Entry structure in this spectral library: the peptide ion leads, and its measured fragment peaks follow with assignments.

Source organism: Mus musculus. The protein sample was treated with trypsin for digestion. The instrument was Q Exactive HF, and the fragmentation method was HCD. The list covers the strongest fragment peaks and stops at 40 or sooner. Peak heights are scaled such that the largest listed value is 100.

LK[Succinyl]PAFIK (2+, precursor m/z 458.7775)
mz: 110.0713, int: 6
mz: 120.0807, int: 16 imm. F
mz: 129.1020, int: 26 y1-H2O
mz: 130.0860, int: 16 y1-NH3
mz: 131.1173, int: 4
mz: 141.1017, int: 7
mz: 147.1123, int: 22 y1
mz: 149.0233, int: 7
mz: 149.0446, int: 8
mz: 151.0836, int: 13
mz: 163.1323, int: 13
mz: 167.0549, int: 10
mz: 169.0966, int: 26
mz: 184.0964, int: 100
mz: 216.7635, int: 10
mz: 233.1642, int: 6
mz: 257.1125, int: 14
mz: 260.1963, int: 11 y2
mz: 316.1649, int: 54 int. PAF
mz: 342.2009, int: 15 b2
mz: 343.9969, int: 4
mz: 359.0267, int: 7
mz: 360.0280, int: 17
mz: 361.0259, int: 10
mz: 373.1852, int: 4
mz: 388.0603, int: 9
mz: 389.0567, int: 6
mz: 394.6838, int: 6
mz: 400.2075, int: 5
mz: 401.2528, int: 16
mz: 407.2643, int: 10 y3
mz: 408.7210, int: 5
mz: 427.1270, int: 5
mz: 429.2486, int: 12 int. PAFI
mz: 450.2174, int: 15
mz: 478.3002, int: 5 y4
mz: 575.3534, int: 56 y5
mz: 777.4312, int: 8
mz: 803.4578, int: 4 y6
mz: 877.4426, int: 13
Assignment confidence: 90%

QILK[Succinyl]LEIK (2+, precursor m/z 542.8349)
mz: 101.0713, int: 17 a1
mz: 110.0716, int: 23
mz: 120.0811, int: 52
mz: 129.0662, int: 26
mz: 129.1024, int: 100 y1-H2O
mz: 130.0864, int: 53 y1-NH3
mz: 136.0757, int: 18
mz: 147.1129, int: 95 y1
mz: 157.1334, int: 14
mz: 169.1336, int: 14
mz: 175.1189, int: 23
mz: 183.1130, int: 14
mz: 183.1489, int: 32
mz: 184.0970, int: 99
mz: 185.1656, int: 12
mz: 196.1446, int: 51
mz: 197.1283, int: 80
mz: 199.1806, int: 13
mz: 201.1233, int: 13
mz: 211.1437, int: 15
mz: 214.1547, int: 64 a2
mz: 216.6177, int: 49
mz: 224.1398, int: 22 b2-H2O
mz: 243.1342, int: 14 int. LE
mz: 260.1968, int: 78 y2
mz: 301.1442, int: 13
mz: 342.2024, int: 30 int. LK[Succinyl]
mz: 371.2290, int: 30 y3-H2O
mz: 389.2386, int: 17 y3
mz: 471.2451, int: 17 int. K[Succinyl]LE
mz: 483.8210, int: 23
mz: 502.3227, int: 52 y4
mz: 533.8309, int: 25 p-H2O++
mz: 565.3366, int: 17 b4-H2O
mz: 566.3243, int: 17 b4-NH3
mz: 584.3299, int: 15 int. LK[Succinyl]LE
mz: 730.4375, int: 32 y5
mz: 807.4598, int: 26 b6-H2O
mz: 843.5204, int: 36 y6
mz: 875.4595, int: 14
Assignment confidence: 90%